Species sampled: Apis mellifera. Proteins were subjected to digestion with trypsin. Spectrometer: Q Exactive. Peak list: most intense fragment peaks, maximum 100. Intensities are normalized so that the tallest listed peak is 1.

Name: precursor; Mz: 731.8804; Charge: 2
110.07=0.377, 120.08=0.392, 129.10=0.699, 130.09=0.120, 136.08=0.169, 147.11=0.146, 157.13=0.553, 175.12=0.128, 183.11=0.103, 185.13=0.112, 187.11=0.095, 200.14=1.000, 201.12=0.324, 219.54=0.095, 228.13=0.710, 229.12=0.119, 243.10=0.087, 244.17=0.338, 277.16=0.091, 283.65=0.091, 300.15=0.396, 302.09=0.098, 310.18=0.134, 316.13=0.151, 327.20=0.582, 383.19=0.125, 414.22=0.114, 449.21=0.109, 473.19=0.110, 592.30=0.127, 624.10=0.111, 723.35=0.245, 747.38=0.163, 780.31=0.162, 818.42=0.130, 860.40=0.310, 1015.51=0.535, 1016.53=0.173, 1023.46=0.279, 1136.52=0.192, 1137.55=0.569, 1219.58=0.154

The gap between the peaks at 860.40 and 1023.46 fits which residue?
The spacing comes out at 163.06. That corresponds to tyrosine (Y), residue mass 163.06.

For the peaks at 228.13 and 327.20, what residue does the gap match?
The step is 99.07; valine (V) has residue mass 99.07 and matches it.

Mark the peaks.
147.11: y1+ +K, 244.17: y2+ +P, 592.30: y5+ +SNF, 723.35: y6+ +M, 860.40: y7+ +H, 1023.46: y8+ +Y, 228.13: b2+ +NL, 327.20: b3+ +V, 1219.58: b10+, 129.10: y1-H2O+, 130.09: y1-NH3+, 310.18: b3-NH3+, 200.14: a2+, 110.07: Imm-H, 120.08: Imm-F, 136.08: Imm-Y

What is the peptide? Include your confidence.
NLVLYHMSNFPK [0.99]

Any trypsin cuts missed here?
None present.

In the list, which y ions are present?
y1, y2, y5, y6, y7 and y8.

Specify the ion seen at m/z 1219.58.
m/z 1219.58: b10+, the first 10 residues (NLVLYHMSNF), charge 1+.

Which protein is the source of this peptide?
Fasciclin-1 isoform X1 (LOC411344, A0A7M7MN03), residues 78 to 89.